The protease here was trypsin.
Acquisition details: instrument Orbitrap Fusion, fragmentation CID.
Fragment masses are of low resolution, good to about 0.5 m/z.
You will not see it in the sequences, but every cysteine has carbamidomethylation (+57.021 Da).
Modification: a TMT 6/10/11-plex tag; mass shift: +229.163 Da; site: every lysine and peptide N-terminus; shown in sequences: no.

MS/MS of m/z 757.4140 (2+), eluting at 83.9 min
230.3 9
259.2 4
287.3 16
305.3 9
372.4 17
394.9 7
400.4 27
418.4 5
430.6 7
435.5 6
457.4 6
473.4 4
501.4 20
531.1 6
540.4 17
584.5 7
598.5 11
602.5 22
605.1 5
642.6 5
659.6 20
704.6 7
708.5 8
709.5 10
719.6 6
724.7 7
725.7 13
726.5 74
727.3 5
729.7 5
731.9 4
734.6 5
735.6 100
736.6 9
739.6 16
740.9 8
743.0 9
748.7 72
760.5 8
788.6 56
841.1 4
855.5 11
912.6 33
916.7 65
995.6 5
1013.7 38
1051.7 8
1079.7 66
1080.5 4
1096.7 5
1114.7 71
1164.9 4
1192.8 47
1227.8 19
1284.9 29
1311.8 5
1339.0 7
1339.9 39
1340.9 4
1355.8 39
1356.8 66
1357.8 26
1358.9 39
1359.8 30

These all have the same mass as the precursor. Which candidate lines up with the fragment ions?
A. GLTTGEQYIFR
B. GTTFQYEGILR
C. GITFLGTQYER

Best fit: A
Matched b and y fragment ions: 18 for A, 3 for B and 7 for C.

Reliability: 99%
Peak annotations:
435.5	y3+
598.5	y4+
726.5	y5+
855.5	y6+
912.6	y7+
1013.7	y8+
1114.7	y9+
1227.8	y10+
287.3	b1+
400.4	b2+
501.4	b3+
602.5	b4+
659.6	b5+
788.6	b6+
916.7	b7+
1079.7	b8+
1192.8	b9+
1339.9	b10+
305.3	y2-NH3+
418.4	y3-NH3+
708.5	y5-H2O+
709.5	y5-NH3+
995.6	y8-H2O+
1096.7	y9-H2O+
584.5	b4-H2O+
259.2	a1+
372.4	a2+
473.4	a3+
760.5	a6+
1051.7	a8+
1164.9	a9+
1311.8	a10+
748.7	precursor-H2O++
1080.5	b8+ isotope
1340.9	b10+ isotope